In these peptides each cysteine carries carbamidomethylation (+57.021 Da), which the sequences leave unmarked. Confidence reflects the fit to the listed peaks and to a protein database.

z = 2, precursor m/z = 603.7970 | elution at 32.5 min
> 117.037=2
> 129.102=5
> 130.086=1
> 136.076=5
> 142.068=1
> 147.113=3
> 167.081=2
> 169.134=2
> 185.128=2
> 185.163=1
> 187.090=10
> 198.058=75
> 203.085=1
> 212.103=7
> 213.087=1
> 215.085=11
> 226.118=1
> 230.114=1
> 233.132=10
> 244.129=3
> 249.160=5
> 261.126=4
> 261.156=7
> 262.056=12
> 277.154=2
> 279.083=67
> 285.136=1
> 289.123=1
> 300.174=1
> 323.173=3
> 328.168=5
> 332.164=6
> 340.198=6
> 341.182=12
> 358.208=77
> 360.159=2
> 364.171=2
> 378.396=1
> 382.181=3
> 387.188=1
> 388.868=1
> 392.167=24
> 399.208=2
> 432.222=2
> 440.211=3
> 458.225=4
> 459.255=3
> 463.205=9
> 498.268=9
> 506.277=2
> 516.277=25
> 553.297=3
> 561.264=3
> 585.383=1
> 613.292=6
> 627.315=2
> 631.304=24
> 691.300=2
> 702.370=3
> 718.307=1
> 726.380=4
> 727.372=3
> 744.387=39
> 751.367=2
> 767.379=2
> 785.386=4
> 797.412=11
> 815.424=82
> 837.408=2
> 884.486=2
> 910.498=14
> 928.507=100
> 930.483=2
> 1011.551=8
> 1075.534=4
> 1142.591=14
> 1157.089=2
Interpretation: MM(ox)IALDGTPNK
Confidence: very likely, 95%
Molecular formula: C50H87N13O17S2
Mass error: +0.8 ppm
Explained intensity: 76%
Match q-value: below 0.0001
Order not shown by the fragments: M1-M2
Labelled peaks:
129.102 y1-H2O
130.086 y1-NH3
147.113 y1
185.128 internal IA
212.103 internal PN
215.085 b2-CH4SO
233.132 internal M(ox)I-CO
244.129 y2-NH3
261.126 internal M(ox)I
261.156 y2
279.083 b2
328.168 b3-CH4SO
332.164 internal M(ox)IA
340.198 y3-H2O
341.182 y3-NH3
358.208 y3
364.171 a3
387.188 internal LDGT
392.167 b3
399.208 y8-H2O 2+
459.255 y4
463.205 b4
498.268 y5-H2O
516.277 y5
613.292 y6-H2O
627.315 b6-CH4SO
631.304 y6
726.380 y7-H2O
744.387 y7
785.386 b8-CH4SO
797.412 y8-H2O
815.424 y8
910.498 y9-H2O
928.507 y9
1011.551 y10-CH4SO

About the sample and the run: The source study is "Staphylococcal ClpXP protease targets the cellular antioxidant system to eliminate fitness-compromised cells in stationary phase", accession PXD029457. Taxon: Staphylococcus aureus. Proteins were subjected to digestion with trypsin. The data come from Orbitrap Fusion Lumos.